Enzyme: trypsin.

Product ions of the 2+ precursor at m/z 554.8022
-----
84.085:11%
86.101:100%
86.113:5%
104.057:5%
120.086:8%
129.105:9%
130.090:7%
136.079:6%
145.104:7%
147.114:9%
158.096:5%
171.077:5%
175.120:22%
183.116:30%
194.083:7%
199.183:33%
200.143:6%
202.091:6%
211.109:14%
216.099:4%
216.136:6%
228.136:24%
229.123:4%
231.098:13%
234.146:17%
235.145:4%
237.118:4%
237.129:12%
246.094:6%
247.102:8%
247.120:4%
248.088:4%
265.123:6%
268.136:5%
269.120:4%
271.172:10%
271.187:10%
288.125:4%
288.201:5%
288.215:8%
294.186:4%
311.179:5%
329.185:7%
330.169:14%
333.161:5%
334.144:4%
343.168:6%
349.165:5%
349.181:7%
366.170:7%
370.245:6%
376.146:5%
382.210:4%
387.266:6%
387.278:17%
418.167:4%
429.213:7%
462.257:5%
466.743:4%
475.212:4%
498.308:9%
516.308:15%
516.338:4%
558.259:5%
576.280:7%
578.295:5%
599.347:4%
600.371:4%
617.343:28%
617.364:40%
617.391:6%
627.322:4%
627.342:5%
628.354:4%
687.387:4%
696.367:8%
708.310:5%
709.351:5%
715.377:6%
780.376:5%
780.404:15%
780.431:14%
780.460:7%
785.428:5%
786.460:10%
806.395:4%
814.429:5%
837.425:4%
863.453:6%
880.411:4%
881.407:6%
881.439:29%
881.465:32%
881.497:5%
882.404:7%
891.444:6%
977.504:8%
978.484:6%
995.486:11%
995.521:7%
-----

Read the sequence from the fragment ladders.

Neutral mass 1107.590 Da (precursor m/z 554.8022, 2+).

The y ladder begins at 19.018 (water plus a proton) and is read from the C-terminus:
y1 175.120: +156.102 = R
y2 288.201: +113.081 = L/I
y3 387.266: +99.065 = V
y4 516.308: +129.042 = E
y5 617.364: +101.056 = T
y6 780.431: +163.067 = Y
y7 881.465: +101.034 = T
y8 995.521: +114.056 = N
MH+ exceeds the last y ion by 113.08, corresponding to L/I

We read the b series from the N-terminus, starting from a proton (1.007):
b2 228.136: +227.129 = a gap, perhaps A + R, or L/I + N, or Q + V
b3 329.185: +101.049 = T

Matched peptide: LNTYTEVLR. Calculated mass: 1107.592 Da. The mass differences alone cannot distinguish L from I.

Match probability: 99%
Explained peaks:
617.364  y5
881.465  y7
228.136  b2
175.120  y1
516.308  y4
211.109  b2-17
330.169  internal TEV
780.431  y6
271.172  y2-17
498.308  y4-18
977.504  y8-18
366.170  internal TYT
329.185  b3
995.521  y8
200.143  a2
978.484  y8-17
863.453  y7-18
370.245  y3-17
387.266  y3
288.201  y2
475.212  b4-17
382.210  y6-17^2
599.347  y5-18